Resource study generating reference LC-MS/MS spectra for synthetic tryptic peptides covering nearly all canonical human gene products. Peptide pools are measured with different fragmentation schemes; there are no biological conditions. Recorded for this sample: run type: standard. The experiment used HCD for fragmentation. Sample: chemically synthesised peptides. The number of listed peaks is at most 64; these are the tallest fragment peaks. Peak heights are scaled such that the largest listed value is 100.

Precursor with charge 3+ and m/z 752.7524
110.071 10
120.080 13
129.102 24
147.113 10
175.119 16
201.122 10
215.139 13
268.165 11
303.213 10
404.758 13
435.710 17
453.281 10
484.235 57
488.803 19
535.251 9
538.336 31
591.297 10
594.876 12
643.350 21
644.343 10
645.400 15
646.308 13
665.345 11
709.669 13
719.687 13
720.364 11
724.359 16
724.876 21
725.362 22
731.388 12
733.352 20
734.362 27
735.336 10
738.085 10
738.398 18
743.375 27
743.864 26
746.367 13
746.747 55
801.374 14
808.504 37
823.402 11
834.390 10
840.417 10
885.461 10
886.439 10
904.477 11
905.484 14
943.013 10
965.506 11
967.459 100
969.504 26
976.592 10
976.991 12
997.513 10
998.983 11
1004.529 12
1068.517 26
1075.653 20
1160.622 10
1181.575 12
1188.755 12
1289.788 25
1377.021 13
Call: LRSPAVLAPAVLTPHSGSETPR - 0.90
Modifications: none
Elemental formula: C99H166N30O30
Calculated monoisotopic mass: 2255.2386 Da
Cleavages seen: 10 of 21
Precursor neutral mass: 2255.235 Da
Stretches of unproven order: L1-A8, G17-P21
Peaks accounted for: [(175.12, "y1"), (646.31, "y6"), (733.35, "y7"), (435.71, "y8^2"), (967.46, "y9"), (484.24, "y9^2"), (1068.52, "y10"), (1181.58, "y11"), (591.30, "y11^2"), (724.88, "y14^2"), (808.50, "b8"), (404.76, "b8^2"), (453.28, "b9^2"), (976.59, "b10"), (488.80, "b10^2"), (1075.65, "b11"), (538.34, "b11^2"), (1188.76, "b12"), (594.88, "b12^2"), (1289.79, "b13"), (645.40, "b13^2"), (746.75, "p-H2O^3"), (215.14, "LT internal"), (268.17, "PAV internal"), (110.07, "immonium H")]